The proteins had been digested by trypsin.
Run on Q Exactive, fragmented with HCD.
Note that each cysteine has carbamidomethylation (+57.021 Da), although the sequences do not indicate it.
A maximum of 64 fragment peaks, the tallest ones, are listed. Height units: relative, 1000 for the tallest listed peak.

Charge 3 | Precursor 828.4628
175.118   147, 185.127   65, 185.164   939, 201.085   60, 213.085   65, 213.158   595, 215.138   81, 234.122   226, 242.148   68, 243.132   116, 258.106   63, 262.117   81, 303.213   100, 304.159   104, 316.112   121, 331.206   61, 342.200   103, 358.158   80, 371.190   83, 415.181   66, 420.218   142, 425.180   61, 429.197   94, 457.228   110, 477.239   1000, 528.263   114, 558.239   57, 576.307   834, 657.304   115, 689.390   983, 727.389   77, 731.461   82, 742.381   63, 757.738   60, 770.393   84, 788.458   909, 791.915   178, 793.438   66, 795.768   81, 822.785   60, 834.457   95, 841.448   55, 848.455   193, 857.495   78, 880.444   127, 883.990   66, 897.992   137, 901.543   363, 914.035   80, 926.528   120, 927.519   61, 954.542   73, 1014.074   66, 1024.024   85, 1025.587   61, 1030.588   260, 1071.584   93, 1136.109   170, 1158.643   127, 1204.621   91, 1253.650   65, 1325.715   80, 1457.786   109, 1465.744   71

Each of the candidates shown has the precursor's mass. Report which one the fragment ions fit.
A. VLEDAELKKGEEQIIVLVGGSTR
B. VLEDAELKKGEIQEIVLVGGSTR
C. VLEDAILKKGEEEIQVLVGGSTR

VLEDAELKKGEIQEIVLVGGSTR, choice B.

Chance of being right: 99%
Annotation:
ion	m/z
y1	175.118
a2	185.164
internal-AE	201.085
b2	213.158
internal-LE-CO	215.138
internal-IQ	242.148
internal-LE	243.132
internal-QE	258.106
internal-EDA	316.112
b3	342.200
internal-LED	358.158
internal-EIQ	371.190
y4	420.218
internal-LEDA	429.197
b4	457.228
y5	477.239
b5	528.263
y6	576.307
b6	657.304
y7	689.390
b13(2+)	727.389
y21(3+)	757.738
b7	770.393
y8	788.458
b14(2+)	791.915
y15(2+)	793.438
p-NH3(3+)	822.785
b15(2+)	848.455
y16(2+)	857.495
b16(2+)	897.992
y9	901.543
y17(2+)	914.035
b17(2+)	954.542
y19(2+)	1014.074
y10	1030.588
y20(2+)	1071.584
y21(2+)	1136.109
y11	1158.643
b12	1325.715
y14	1457.786